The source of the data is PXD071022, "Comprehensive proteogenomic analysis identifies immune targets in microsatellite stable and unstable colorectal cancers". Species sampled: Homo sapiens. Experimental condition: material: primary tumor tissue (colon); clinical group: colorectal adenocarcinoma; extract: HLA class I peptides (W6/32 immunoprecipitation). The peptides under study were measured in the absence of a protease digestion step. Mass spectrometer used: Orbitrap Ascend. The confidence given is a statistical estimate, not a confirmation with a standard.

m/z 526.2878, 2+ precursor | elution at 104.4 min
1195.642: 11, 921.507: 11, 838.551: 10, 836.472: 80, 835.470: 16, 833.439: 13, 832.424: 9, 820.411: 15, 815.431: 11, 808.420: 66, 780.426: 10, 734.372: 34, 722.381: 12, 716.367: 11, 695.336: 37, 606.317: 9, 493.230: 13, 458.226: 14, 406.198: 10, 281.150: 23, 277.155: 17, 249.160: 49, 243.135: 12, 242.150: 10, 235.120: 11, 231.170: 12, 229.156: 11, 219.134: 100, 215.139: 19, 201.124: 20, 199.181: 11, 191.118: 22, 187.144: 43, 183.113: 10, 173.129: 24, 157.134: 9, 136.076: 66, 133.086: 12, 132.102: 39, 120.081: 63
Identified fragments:
mz,ion
132.102,y1+
136.076,Y immonium
201.124,y2-H2O+
219.134,y2+
249.160,a2+
277.155,b2+
458.226,int. TDLQ
493.230,b4+
606.317,b5+
716.367,b6-H2O+
734.372,b6+
815.431,b7-H2O+
833.439,b7+
Proposed sequence: YLTDLQVSL [99%]
Chemical formula: C48H78N10O16; Monoisotopic mass: 1050.5597 Da; Mass error: +1.3 ppm; Intensity explained: 40%; Bonds covered: 6 of 8; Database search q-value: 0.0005; Protein: Nuclear factor erythroid 2-related factor 3 (NFE2L3, Q9Y4A8); Observed mass: 1050.561 Da; Stretches of unproven order: Y1-L2, T3-D4